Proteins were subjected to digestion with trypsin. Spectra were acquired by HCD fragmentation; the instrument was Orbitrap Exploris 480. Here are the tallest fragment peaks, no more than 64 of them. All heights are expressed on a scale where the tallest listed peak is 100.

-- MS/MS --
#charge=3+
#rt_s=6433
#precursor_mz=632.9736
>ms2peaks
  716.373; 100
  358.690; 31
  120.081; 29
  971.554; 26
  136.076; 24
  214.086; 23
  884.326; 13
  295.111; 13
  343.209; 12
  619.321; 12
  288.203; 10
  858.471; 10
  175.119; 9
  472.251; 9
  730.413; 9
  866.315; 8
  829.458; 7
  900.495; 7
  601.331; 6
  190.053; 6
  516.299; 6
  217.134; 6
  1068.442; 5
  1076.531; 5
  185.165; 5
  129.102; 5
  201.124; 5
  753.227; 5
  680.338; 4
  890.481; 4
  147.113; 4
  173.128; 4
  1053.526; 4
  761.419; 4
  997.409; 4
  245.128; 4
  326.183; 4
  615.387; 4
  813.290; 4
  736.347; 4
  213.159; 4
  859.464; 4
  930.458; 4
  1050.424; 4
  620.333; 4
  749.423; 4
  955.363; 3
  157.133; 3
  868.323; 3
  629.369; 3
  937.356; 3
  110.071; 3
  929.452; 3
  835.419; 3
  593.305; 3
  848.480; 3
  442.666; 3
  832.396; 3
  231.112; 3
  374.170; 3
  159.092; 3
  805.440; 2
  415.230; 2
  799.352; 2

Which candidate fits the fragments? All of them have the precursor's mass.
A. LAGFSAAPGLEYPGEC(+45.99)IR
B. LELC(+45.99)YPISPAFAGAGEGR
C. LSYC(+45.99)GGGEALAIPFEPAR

C, LSYC(+45.99)GGGEALAIPFEPAR. Count of matched b and y ions: 2 for A, 3 for B and 14 for C.

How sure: 0.99
Peak identities:
175.119,y(1)
343.209,y(3)
472.251,y(4)
619.321,y(5)
716.373,y(6)
358.690,y(6)²⁺
829.458,y(7)
415.230,y(7)²⁺
900.495,y(8)
201.124,b(2)
813.290,b(8)
884.326,b(9)
997.409,b(10)
1068.442,b(11)
326.183,y(3)-NH3
866.315,b(9)-H2O
173.128,a(2)
217.134,internal PF-CO
245.128,internal PF
374.170,internal PFE
120.081,immonium F
136.076,immonium Y